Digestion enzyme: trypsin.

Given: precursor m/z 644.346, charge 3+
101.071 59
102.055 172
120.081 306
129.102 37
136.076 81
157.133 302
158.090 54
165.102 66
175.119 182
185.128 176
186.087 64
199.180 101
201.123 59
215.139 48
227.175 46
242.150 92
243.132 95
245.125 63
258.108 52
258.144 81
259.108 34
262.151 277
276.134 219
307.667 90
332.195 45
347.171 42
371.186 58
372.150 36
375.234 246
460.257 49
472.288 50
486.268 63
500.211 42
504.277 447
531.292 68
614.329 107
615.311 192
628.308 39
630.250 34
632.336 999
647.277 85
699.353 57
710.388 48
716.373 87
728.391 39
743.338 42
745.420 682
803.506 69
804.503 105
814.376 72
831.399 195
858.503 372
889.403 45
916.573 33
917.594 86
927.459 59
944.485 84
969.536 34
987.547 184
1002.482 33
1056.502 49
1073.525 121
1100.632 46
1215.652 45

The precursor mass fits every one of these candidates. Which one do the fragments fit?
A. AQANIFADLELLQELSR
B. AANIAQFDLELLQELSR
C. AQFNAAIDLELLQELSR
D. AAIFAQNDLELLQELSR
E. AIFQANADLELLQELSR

AIFQANADLELLQELSR, candidate E. A count of matched b and y ions gives 14 for A, 14 for B, 15 for C, 14 for D and 18 for E.

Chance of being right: 99%
Explained peaks: {"imm(Q)": 101.071, "imm(E)": 102.055, "imm(F)": 120.081, "a2": 157.133, "y1-NH3": 158.090, "y1": 175.119, "b2": 185.128, "int(AN)": 186.087, "int(LL-CO)": 199.180, "int(LS)": 201.123, "int(LE-CO)": 215.139, "int(LL)": 227.175, "int(LQ)": 242.150, "int(LE)": 243.132, "y2-NH3": 245.125, "int(QE)": 258.108, "y2": 262.151, "int(FQ)": 276.134, "y5-H2O 2+": 307.667, "b3": 332.195, "int(FQA)": 347.171, "int(ANAD)": 372.150, "y3": 375.234, "b4": 460.257, "y4-H2O": 486.268, "y4": 504.277, "b5": 531.292, "y5-H2O": 614.329, "y5-NH3": 615.311, "b6-NH3": 628.308, "y5": 632.336, "b7": 716.373, "y6-NH3": 728.391, "y6": 745.420, "b8-NH3": 814.376, "b8": 831.399, "y7": 858.503, "b9-NH3": 927.459, "b9": 944.485, "y8-H2O": 969.536, "y8": 987.547, "b10-NH3": 1056.502, "b10": 1073.525, "y9": 1100.632, "y10": 1215.652}